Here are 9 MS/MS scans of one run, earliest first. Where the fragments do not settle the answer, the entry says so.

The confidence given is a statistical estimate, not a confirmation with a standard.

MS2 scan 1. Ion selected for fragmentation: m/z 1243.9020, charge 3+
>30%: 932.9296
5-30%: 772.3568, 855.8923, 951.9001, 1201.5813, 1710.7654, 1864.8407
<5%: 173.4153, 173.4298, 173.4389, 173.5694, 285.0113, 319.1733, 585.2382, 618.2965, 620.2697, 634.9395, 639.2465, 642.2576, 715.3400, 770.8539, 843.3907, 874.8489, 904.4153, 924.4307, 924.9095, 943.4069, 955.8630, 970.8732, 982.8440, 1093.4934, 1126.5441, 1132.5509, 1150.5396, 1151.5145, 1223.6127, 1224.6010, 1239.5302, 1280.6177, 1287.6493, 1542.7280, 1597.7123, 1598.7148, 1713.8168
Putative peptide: no confident match
Neutral mass: 3728.684 Da

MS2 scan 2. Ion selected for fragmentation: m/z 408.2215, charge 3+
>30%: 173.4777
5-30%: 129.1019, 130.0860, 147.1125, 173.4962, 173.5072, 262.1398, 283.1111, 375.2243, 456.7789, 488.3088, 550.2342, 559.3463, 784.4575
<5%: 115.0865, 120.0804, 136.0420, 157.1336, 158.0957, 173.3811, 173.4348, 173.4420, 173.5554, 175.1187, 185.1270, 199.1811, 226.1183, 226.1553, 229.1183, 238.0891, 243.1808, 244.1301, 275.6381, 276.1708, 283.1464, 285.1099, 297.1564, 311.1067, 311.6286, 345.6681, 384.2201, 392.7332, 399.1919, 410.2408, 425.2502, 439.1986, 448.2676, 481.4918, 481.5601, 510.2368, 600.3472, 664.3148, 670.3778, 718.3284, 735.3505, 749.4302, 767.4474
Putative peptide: M[+31.9898]FKPQALLDK
Match probability: 0.85
Neutral mass: 1221.643 Da | Residues whose order the peaks leave open: M1-F2, P4-Q5
Identified fragments: imm(F) = 120.0804 | y(1)-H2O+ = 129.1019 | y(1)-NH3+ = 130.0860 | a(1)+ = 136.0420 | y(1)+ = 147.1125 | y(2)-H2O+ = 244.1301 | y(2)+ = 262.1398 | a(2)+ = 283.1111 | int. PQA = 297.1564 | b(2)+ = 311.1067 | y(3)+ = 375.2243 | y(7)-NH3++ = 384.2201 | y(7)++ = 392.7332 | int. PQAL = 410.2408 | int. KPQA = 425.2502 | b(3)+ = 439.1986 | y(8)-NH3++ = 448.2676 | y(8)++ = 456.7789 | y(4)+ = 488.3088 | y(5)+ = 559.3463 | b(5)+ = 664.3148 | y(6)-NH3+ = 670.3778 | b(6)-NH3+ = 718.3284 | b(6)+ = 735.3505 | y(7)+ = 784.4575

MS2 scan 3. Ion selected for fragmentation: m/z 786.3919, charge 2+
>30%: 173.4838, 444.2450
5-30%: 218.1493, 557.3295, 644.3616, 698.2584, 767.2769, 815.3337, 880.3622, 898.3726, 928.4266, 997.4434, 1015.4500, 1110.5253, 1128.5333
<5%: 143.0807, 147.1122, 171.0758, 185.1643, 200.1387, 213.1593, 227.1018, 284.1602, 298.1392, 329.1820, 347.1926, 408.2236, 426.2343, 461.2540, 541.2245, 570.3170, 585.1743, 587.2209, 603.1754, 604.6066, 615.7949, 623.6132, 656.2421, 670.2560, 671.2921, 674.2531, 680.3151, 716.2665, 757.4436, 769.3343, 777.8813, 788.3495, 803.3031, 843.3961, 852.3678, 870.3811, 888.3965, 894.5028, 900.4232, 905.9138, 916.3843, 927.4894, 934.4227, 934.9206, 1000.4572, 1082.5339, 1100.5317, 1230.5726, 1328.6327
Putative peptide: LVEGQC[+47.9847]HISLPEAK
Match probability: 0.85
Neutral mass: 1570.769 Da | Residues whose order the peaks leave open: L1-V2, G4-C6
Identified fragments: y(1)+ = 147.1122 | a(2)+ = 185.1643 | y(2)-H2O+ = 200.1387 | b(2)+ = 213.1593 | y(2)+ = 218.1493 | int. PE = 227.1018 | int. PEA = 298.1392 | y(3)-H2O+ = 329.1820 | y(3)+ = 347.1926 | y(4)-H2O+ = 426.2343 | y(4)+ = 444.2450 | y(5)+ = 557.3295 | y(11)++ = 615.7949 | y(6)+ = 644.3616 | y(12)++ = 680.3151 | y(7)+ = 757.4436 | p-NH3++ = 777.8813 | b(7)+ = 815.3337 | y(8)+ = 894.5028 | a(8)+ = 900.4232 | b(8)+ = 928.4266 | b(9)-H2O+ = 997.4434 | b(9)+ = 1015.4500 | a(10)+ = 1100.5317 | b(10)-H2O+ = 1110.5253 | b(10)+ = 1128.5333 | y(11)+ = 1230.5726

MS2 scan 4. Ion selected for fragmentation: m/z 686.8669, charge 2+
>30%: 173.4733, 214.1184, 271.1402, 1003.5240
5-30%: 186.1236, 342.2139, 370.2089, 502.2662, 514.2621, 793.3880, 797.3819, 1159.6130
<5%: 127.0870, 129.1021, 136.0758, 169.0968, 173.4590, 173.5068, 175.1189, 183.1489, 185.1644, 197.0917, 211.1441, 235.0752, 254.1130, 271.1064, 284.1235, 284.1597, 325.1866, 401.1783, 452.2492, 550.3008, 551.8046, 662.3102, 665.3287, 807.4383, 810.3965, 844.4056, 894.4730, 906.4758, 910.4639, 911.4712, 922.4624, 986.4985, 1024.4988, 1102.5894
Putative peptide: NVGVPLQDLM[+31.9898]VR
Match probability: 0.90
Neutral mass: 1371.719 Da | Residues whose order the peaks leave open: N1-V2, L9-V11
Identified fragments: y(1)+ = 175.1189 | int. PL-CO = 183.1489 | a(2)+ = 186.1236 | b(2)-NH3+ = 197.0917 | int. PL = 211.1441 | b(2)+ = 214.1184 | b(3)-NH3+ = 254.1130 | b(3)+ = 271.1402 | a(4)+ = 342.2139 | b(4)+ = 370.2089 | y(8)++ = 502.2662 | y(4)+ = 550.3008 | y(9)++ = 551.8046 | y(5)+ = 665.3287 | y(6)+ = 793.3880 | y(7)+ = 906.4758 | y(8)-NH3+ = 986.4985 | y(8)+ = 1003.5240 | y(9)+ = 1102.5894 | y(10)+ = 1159.6130

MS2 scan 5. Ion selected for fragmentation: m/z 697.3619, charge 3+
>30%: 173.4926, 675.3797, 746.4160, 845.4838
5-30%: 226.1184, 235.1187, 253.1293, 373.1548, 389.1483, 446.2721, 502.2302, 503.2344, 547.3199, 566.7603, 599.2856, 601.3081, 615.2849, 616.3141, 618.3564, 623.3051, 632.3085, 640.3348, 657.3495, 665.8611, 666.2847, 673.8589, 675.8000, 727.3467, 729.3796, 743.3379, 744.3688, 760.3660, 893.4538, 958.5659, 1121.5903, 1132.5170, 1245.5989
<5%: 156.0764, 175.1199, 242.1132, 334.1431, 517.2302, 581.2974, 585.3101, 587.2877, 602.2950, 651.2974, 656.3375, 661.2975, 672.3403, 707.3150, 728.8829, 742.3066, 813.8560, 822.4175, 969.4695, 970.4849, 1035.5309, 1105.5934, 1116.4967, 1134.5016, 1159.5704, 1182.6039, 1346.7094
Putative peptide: VAM[+15.9949]ANIQPQM[+31.9898]LVAGATSIAR
Match probability: 0.90
Neutral mass: 2089.064 Da | Residues whose order the peaks leave open: V1-N5, P8-Q9, S17-A19
Identified fragments: y(1)+ = 175.1199 | int. QP = 226.1184 | int. PQM[+31.9898] = 389.1483 | y(4)+ = 446.2721 | int. PQM[+31.9898]L = 502.2302 | b(5)+ = 503.2344 | y(5)+ = 547.3199 | b(6)-NH3+ = 599.2856 | b(6)+ = 616.3141 | y(6)+ = 618.3564 | int. PQM[+31.9898]LVA = 672.3403 | y(13)++ = 673.8589 | y(7)+ = 675.3797 | b(7)-NH3+ = 727.3467 | y(14)-H2O++ = 728.8829 | y(14)-H2O++ iso1 = 729.3796 | b(7)+ = 744.3688 | y(8)+ = 746.4160 | y(9)+ = 845.4838 | y(10)+ = 958.5659 | y(11)+ = 1121.5903 | b(10)+ = 1132.5170 | b(11)+ = 1245.5989 | y(13)+ = 1346.7094

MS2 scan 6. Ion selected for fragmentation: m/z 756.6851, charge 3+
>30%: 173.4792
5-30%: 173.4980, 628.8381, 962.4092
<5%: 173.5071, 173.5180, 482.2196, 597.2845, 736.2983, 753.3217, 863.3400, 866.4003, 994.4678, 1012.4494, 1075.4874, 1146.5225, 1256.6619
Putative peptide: QFYDQALQQAIVDDDAN[+0.9840]NAK
Match probability: 0.45
Alternatives: QFYDQALQQAIVDDDANN[+0.9840]AK, probability 0.40
The peaks do not settle the modification site.
Neutral mass: 2267.033 Da
Identified fragments (best match): b(6)-NH3+ = 736.2983 | b(6)+ = 753.3217 | y(8)+ = 863.3400 | b(7)+ = 866.4003 | y(9)+ = 962.4092 | b(8)+ = 994.4678 | y(10)+ = 1075.4874 | y(11)+ = 1146.5225

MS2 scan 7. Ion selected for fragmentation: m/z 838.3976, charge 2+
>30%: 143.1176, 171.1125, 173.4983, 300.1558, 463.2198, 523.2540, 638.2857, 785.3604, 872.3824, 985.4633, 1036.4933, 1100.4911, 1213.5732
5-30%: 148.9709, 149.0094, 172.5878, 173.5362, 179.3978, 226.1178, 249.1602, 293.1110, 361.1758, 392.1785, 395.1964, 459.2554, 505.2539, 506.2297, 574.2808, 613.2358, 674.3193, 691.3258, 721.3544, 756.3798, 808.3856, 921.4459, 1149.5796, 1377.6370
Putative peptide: GLEYLDLSFN[+0.9840]QM[+15.9949]TK
Match probability: 0.98
Neutral mass: 1674.781 Da | Residues whose order the peaks leave open: G1-L2, M12-K14
Identified fragments: a(2)+ = 143.1176 | b(2)+ = 171.1125 | int. EY = 293.1110 | b(3)+ = 300.1558 | int. YLD = 392.1785 | y(3)+ = 395.1964 | y(4)-CH4SO+ = 459.2554 | b(4)+ = 463.2198 | y(4)-NH3+ = 506.2297 | y(4)+ = 523.2540 | y(5)-CH4SO+ = 574.2808 | y(5)+ = 638.2857 | b(6)+ = 691.3258 | y(6)-CH4SO+ = 721.3544 | y(6)+ = 785.3604 | y(7)-CH4SO+ = 808.3856 | y(7)+ = 872.3824 | y(8)+ = 985.4633 | y(9)-CH4SO+ = 1036.4933 | y(9)+ = 1100.4911 | y(10)-CH4SO+ = 1149.5796 | y(10)+ = 1213.5732

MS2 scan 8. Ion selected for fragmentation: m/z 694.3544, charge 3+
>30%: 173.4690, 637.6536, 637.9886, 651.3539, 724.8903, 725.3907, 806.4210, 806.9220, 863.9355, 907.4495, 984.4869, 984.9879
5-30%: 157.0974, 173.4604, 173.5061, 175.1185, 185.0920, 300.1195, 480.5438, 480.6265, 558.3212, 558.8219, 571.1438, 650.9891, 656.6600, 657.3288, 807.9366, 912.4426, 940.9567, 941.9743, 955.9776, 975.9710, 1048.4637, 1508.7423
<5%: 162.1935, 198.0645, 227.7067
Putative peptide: LGPSDYFGEIALLM[+15.9949]NRP[+15.9949]R
Match probability: 0.50
Neutral mass: 2080.041 Da
Identified fragments: y(1)+ = 175.1185 | int. PSD = 300.1195 | y(16)+++ = 637.6536 | y(16)+++ iso1 = 637.9886 | y(11)++ = 651.3539 | y(17)+++ = 656.6600 | y(12)++ = 724.8903 | y(12)++ iso1 = 725.3907 | y(13)++ = 806.4210 | y(13)++ iso1 = 806.9220 | y(14)++ = 863.9355 | y(15)++ = 907.4495 | y(16)++ = 955.9776 | y(17)-NH3++ = 975.9710 | y(17)++ = 984.4869 | y(17)++ iso1 = 984.9879

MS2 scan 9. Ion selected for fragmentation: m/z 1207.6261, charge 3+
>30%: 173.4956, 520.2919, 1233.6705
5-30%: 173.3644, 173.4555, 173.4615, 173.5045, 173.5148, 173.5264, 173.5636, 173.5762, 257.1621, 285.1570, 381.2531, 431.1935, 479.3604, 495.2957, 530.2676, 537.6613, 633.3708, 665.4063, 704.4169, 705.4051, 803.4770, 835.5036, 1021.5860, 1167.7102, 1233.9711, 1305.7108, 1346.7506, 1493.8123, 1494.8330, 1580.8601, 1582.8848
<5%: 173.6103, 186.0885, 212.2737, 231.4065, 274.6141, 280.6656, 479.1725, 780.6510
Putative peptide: no peptide assigned
Neutral mass: 3619.856 Da

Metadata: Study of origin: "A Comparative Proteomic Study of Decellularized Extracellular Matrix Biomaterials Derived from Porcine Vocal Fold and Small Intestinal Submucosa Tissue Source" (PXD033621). This one is from Sus scrofa. Recorded for this sample: material: small intestinal submucosa; treatment: decellularized (commercial). Proteolytic enzyme: trypsin. Note that the instrument was Orbitrap Fusion.